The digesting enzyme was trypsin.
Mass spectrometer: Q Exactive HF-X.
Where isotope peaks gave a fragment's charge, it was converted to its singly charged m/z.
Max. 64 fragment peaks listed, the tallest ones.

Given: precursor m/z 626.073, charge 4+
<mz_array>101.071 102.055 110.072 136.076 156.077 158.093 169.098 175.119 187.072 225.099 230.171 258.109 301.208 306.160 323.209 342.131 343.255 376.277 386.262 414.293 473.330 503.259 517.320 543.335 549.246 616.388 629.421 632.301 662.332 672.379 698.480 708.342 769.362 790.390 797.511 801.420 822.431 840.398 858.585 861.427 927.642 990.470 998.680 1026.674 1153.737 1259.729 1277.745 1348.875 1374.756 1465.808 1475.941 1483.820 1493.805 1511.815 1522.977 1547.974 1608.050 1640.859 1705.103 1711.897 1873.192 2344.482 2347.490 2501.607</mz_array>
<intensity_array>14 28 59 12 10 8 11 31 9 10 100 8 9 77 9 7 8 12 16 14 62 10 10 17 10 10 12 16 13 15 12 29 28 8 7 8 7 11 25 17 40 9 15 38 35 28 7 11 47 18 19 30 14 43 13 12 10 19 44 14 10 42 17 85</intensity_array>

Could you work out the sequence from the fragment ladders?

The precursor ion (m/z 626.073, charge 4+) has a neutral mass of 2500.263 Da.

y series | from C-terminus | start H2O + H+ (19.018):
y1 175.119: +156.101 = R
y2 306.160: +131.041 = M
y4 549.246: +243.086 = maybe D + Q, or E + N, or G + W; order not shown
y5 662.332: +113.086 = L/I
y6 790.390: +128.058 = Q
y7 861.427: +71.037 = A
y8 990.470: +129.043 = E
Whole peptide (MH+) minus the last y ion: 1510.80 = a gap that this step does not resolve

b ions: N-terminus first, starting mass one proton (1.007):
b1 301.208: +300.201 = A with the terminal +229.16
b2 414.293: +113.085 = L/I
b3 543.335: +129.042 = E
b4 672.379: +129.044 = E
b5 801.420: +129.041 = E
b7 1259.729: +458.309 = maybe K(+229.16) + T; order not shown
b8 1374.756: +115.027 = maybe D
b9 1511.815: +137.059 = H
b10 1640.859: +129.044 = E
b11 1711.897: +71.038 = A

These singly charged ions give only part of the sequence: (tmt)-ALEEE[458.309][115.027]HEAQL[243.086]MR. L stands for leucine or isoleucine, which have the same mass.

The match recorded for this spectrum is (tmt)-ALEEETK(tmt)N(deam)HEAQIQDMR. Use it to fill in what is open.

Gap 458.309 -> TK(tmt) (458.306)
Gap 115.027 -> N(deam) (115.027)
Gap 243.086 -> QD (243.086)
Calculated mass 2500.263 Da; observed 2500.263 Da.

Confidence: 98%
Annotated peaks: 175.119 [y1 +R], 306.160 [y2 +M], 549.246 [y4 +QD], 662.332 [y5 +I], 790.390 [y6 +Q], 861.427 [y7 +A], 990.470 [y8 +E], 301.208 [b1 +(tmt)-A], 414.293 [b2 +L], 543.335 [b3 +E], 672.379 [b4 +E], 801.420 [b5 +E], 1259.729 [b7 +TK(tmt)], 1374.756 [b8 +N(deam)], 1511.815 [b9 +H], 1640.859 [b10 +E], 1711.897 [b11 +A], 158.093 [y1-NH3], 1493.805 [b9-H2O], 1483.820 [a9], 101.071 [imm. Q], 102.055 [imm. E], 110.072 [imm. H], 230.171 [whole tag]